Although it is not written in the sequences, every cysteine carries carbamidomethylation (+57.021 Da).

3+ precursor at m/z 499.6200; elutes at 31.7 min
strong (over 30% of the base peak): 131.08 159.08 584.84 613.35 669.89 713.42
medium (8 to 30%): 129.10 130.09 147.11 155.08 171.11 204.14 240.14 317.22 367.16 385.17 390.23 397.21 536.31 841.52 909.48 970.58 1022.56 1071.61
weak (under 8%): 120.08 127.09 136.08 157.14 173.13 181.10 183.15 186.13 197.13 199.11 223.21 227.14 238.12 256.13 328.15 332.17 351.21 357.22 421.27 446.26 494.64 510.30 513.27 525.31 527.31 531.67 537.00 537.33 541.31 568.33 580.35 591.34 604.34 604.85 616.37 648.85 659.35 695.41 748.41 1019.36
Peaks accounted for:
m/z 147.11: y1
m/z 204.14: y2
m/z 317.22: y3
m/z 446.26: y4
m/z 616.37: y6
m/z 713.42: y7
m/z 357.22: y7++
m/z 841.52: y8
m/z 421.27: y8++
m/z 970.58: y9
m/z 1071.61: y10
m/z 536.31: y10++
m/z 584.84: y11++
m/z 613.35: y12++
m/z 669.89: y13++
m/z 159.08: b2
m/z 129.10: y1-H2O
m/z 130.09: y1-NH3
m/z 186.13: y2-H2O
m/z 695.41: y7-H2O
m/z 527.31: y10-H2O++
m/z 604.34: y12-H2O++
m/z 131.08: a2
m/z 127.09: internal GP-CO
m/z 155.08: internal GP
m/z 171.11: internal LG
m/z 181.10: internal PT-H2O
m/z 199.11: internal PT
m/z 238.12: internal GPT-H2O
m/z 256.13: internal GPT
m/z 385.17: internal GPTE
m/z 397.21: internal PGIE
m/z 510.30: internal PGIEI
Likeliest peptide: SALGPTEKPGIEIGK
Probability: 0.99
Precursor error: +9.0 ppm
Order not shown by the fragments: S1-A2, G10-I11

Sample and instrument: Sampled organism(s): Homo sapiens. Acquired with HCD fragmentation.